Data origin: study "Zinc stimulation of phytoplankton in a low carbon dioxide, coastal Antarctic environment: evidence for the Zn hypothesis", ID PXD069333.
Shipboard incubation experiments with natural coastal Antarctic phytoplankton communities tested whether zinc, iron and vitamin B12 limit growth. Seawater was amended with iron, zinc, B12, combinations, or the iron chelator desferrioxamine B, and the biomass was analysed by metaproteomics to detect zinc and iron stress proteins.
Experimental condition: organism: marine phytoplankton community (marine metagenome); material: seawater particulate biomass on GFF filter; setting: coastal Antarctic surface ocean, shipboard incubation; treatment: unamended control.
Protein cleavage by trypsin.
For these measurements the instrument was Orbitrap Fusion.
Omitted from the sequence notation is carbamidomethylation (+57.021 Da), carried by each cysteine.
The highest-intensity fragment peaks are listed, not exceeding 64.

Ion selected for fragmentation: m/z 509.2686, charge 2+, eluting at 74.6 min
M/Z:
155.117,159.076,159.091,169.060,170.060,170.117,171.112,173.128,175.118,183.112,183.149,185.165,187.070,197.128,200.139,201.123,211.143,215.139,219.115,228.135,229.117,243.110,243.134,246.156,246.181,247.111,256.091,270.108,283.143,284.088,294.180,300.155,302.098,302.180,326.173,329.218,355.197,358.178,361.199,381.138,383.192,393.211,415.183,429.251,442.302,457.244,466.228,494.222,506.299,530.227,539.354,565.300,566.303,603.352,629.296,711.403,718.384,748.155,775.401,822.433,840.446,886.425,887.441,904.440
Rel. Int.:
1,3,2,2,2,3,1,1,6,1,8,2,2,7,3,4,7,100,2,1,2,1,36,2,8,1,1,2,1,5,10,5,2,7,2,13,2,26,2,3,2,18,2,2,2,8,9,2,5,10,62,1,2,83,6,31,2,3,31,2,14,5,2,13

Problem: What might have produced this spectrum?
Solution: LEGDPLM[+15.9949]VK (99%)

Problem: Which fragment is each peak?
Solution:
- internal-EG-CO, 159.08
- internal-EG-H2O, 169.06
- internal-PL-CO, 183.15
- internal-EG, 187.07
- internal-PL, 211.14
- a2, 215.14
- internal-M[+15.9949]V-CO, 219.12
- b2, 243.13
- y2, 246.18
- internal-M[+15.9949]V, 247.11
- internal-GDP, 270.11
- internal-EGD-H2O, 284.09
- b3, 300.16
- internal-EGD, 302.10
- y5++, 302.18
- internal-DPL, 326.17
- y3-CH4SO, 329.22
- internal-PLM[+15.9949], 358.18
- internal-GDPL, 383.19
- y3, 393.21
- b4, 415.18
- y4-CH4SO, 442.30
- internal-PLM[+15.9949]V, 457.24
- b5-H2O, 494.22
- y4, 506.30
- y5-CH4SO, 539.35
- y5, 603.35
- y7-CH4SO, 711.40
- y6, 718.38
- y7, 775.40
- y8-CH4SO, 840.45
- y8-H2O, 886.43
- y8, 904.44